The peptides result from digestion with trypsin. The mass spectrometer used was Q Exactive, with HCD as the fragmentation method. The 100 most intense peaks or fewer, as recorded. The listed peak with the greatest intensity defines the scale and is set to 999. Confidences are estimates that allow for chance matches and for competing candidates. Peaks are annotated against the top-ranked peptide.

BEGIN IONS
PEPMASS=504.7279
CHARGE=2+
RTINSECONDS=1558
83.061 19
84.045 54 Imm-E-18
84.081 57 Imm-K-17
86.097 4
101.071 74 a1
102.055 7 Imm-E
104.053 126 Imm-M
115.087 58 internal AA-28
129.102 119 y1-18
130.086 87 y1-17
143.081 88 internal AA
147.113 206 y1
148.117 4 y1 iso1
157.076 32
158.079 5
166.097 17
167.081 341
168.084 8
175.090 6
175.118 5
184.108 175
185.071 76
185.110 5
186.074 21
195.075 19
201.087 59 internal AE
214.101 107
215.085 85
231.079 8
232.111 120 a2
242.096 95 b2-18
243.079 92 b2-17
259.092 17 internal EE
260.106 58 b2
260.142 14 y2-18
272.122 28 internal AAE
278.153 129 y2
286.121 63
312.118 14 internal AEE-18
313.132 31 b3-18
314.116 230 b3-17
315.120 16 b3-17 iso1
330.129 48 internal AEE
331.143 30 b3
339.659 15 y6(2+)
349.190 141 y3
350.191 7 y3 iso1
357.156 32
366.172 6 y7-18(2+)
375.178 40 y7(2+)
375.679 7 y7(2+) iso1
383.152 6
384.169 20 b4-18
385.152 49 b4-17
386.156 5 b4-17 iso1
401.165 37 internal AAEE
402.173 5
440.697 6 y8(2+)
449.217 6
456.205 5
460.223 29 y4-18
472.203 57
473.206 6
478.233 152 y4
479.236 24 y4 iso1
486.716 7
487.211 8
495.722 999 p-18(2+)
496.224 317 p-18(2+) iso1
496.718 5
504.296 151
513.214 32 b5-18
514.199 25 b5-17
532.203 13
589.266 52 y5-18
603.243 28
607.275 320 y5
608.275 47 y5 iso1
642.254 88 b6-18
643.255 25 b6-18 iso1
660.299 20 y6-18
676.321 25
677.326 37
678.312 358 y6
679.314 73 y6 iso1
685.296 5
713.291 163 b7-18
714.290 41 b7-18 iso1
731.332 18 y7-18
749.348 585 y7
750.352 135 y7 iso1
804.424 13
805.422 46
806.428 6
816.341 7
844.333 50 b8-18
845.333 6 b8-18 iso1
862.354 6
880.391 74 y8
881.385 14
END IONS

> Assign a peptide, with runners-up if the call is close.
QMAAEEAMK (confidence 99%)